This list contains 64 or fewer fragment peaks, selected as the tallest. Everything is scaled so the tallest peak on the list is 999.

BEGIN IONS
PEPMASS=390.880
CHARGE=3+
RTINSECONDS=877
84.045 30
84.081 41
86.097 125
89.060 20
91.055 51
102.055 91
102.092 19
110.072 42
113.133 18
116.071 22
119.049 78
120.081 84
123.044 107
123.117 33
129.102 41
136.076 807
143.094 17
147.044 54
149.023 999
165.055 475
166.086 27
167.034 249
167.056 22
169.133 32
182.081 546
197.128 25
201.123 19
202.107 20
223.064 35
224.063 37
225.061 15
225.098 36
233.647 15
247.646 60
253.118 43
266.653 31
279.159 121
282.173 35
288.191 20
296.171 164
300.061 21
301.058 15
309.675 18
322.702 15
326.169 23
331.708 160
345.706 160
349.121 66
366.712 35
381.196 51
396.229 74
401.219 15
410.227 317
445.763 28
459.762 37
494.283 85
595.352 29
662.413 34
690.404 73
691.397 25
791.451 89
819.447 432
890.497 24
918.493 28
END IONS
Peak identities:
- E-H2O immonium, 84.045
- L/I immonium, 86.097
- E immonium, 102.055
- H immonium, 110.072
- Y immonium, 136.076
- int. PV-CO, 169.133
- y1+, 182.081
- int. PV, 197.128
- b2+, 225.098
- b4++, 247.646
- y2+, 253.118
- b5++, 296.171
- int. PVE, 326.169
- b6++, 345.706
- b3+, 381.196
- b7-H2O++, 401.219
- b7++, 410.227
- b8++, 459.762
- b4+, 494.283
- a6+, 662.413
- b6+, 690.404
- a7+, 791.451
- b7+, 819.447
Peptide matches: {"SHRLPVEVAY": 0.99}
Mods: none | Monoisotopic mass: 1169.6193 Da | Backbone bonds with an ion: 8 of 9 | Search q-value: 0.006 | Protein: Plectin (PLEC, Q15149) | Location: 4195-4204 | Order not shown by the fragments: S1-H2

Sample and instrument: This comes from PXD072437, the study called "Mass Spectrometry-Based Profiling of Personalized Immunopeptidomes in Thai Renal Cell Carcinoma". Organism(s): Homo sapiens. Recorded for this sample: material: kidney tumour tissue; clinical group: renal cell carcinoma; extract: HLA class I immunopeptides (W6/32 immunoprecipitation); fraction: 3. Note that the peptides were measured with no protease digestion. Acquisition was done on Q Exactive HF.